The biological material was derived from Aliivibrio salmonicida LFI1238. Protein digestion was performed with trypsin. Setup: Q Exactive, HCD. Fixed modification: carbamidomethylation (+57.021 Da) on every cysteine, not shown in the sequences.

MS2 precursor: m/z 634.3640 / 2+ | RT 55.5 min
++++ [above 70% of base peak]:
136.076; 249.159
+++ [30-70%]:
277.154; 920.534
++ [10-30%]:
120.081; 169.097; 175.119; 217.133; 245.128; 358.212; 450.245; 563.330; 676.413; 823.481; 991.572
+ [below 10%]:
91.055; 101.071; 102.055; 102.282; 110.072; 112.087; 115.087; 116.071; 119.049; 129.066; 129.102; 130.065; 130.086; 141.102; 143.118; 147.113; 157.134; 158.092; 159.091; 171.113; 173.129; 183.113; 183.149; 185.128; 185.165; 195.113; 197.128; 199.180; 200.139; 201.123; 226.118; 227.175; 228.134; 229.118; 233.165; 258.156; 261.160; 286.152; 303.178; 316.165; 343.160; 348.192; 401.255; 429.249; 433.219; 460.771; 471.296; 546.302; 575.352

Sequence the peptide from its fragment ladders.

The precursor is at m/z 634.3640, its charge is 2+, and its neutral mass is 1266.713 Da.

y ladder, read from the C-terminal end, beginning with water plus a proton (19.018):
y1 175.119: +156.101 = R
y 303.178: +128.059 = a gap (could be Q, or A + G, in either order)
y 450.245: +147.067 = F
y 563.330: +113.085 = L/I
y 676.413: +113.083 = L/I
y 823.481: +147.068 = F
y 920.534: +97.053 = P
y 991.572: +71.038 = A
From the last y ion to the whole peptide (MH+): 276.15 = a gap (could be L/I + Y, in either order)

Take a proton (1.007) as the start and read the b series from the N-terminus:
b2 277.154: +276.147 = a gap (could be L/I + Y, in either order)
b3 348.192: +71.038 = A

Putting the steps together: <gap 276.147>APFLLF<gap 128.059>R. This is not a full sequence. L stands for leucine or isoleucine, which have the same mass.

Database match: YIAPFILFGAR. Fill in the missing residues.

276.147: YI, 276.147 by calculation
128.059: GA, 128.059 by calculation
Whole peptide: calculated 1266.712 Da, measured 1266.713.

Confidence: 99%
Matched peaks:
- 175.119: y1
- 303.178: y3
- 450.245: y4
- 563.330: y5
- 676.413: y6
- 823.481: y7
- 920.534: y8
- 460.771: y8^2+
- 991.572: y9
- 277.154: b2
- 348.192: b3
- 158.092: y1-17
- 286.152: y3-17
- 433.219: y4-17
- 546.302: y5-17
- 249.159: a2
- 101.071: int. GA-28
- 129.066: int. GA
- 141.102: int. AP-28
- 157.134: int. IA-28
- 169.097: int. AP
- 185.128: int. IA
- 199.180: int. IL-28
- 217.133: int. PF-28
- 227.175: int. IL
- 233.165: int. FI-28
- 245.128: int. PF
- 261.160: int. FI
- 316.165: int. APF
- 358.212: int. PFI
- 429.249: int. IAPF
- 471.296: int. PFIL
- 112.087: immonium R-17
- 120.081: immonium F
- 136.076: immonium Y